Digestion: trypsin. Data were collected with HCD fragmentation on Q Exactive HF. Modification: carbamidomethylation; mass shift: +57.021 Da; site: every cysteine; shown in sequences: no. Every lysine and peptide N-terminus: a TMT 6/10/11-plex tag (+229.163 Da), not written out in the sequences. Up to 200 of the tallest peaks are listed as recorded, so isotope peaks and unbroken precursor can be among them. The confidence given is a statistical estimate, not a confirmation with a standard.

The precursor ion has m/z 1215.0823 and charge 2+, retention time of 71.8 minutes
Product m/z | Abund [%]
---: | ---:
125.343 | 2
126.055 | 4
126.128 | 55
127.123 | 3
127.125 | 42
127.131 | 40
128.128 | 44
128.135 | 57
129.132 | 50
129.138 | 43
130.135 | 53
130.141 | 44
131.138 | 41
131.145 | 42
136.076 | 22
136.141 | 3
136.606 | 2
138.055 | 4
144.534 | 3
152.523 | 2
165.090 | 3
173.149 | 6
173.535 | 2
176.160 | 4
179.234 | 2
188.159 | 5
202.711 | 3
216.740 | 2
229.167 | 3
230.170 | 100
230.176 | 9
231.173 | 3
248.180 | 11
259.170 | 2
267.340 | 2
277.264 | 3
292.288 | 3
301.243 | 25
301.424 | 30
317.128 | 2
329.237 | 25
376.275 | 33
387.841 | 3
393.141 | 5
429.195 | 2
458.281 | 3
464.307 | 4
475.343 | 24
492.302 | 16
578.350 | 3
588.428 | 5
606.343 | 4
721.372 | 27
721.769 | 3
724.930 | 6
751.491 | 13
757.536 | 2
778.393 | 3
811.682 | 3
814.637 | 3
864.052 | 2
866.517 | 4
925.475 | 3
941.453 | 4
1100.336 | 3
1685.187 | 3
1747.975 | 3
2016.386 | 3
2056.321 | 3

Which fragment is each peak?
y(1) +K (376.28); y(2) +V (475.34); y(3) +I (588.43); y(4) +Y (751.49); y(5) +D (866.52); b(1) +V (329.24); b(2) +Y (492.30); b(3) +N (606.34); b(4) +D (721.37); b(5) +G (778.39); b(6) +Y (941.45); a(1) (301.24); a(2) (464.31); a(3) (578.35); int(YND) (393.14); imm. Y (136.08); cleaved tag (230.17); reporter ion (126.13); reporter ion (127.12); reporter ion (127.13); reporter ion (127.13); reporter ion (128.13); reporter ion (128.14); reporter ion (129.13); reporter ion (129.14); reporter ion (130.14); reporter ion (130.14); reporter ion (131.14); reporter ion (131.15); cleaved tag isotope (231.17)

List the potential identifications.
VYNDGYDDDNYDYIVK, probability 0.99

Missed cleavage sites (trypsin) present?
None were missed.

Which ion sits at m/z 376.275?
The peak at m/z 376.275 is y(1): the last residue (K), charge 1+.

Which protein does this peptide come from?
Dual specificity tyrosine-phosphorylation-regulated kinase 1A (Dyrk1a, Q61214), residues 135 to 150.

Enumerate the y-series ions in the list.
y1, y2, y3, y4 and y5.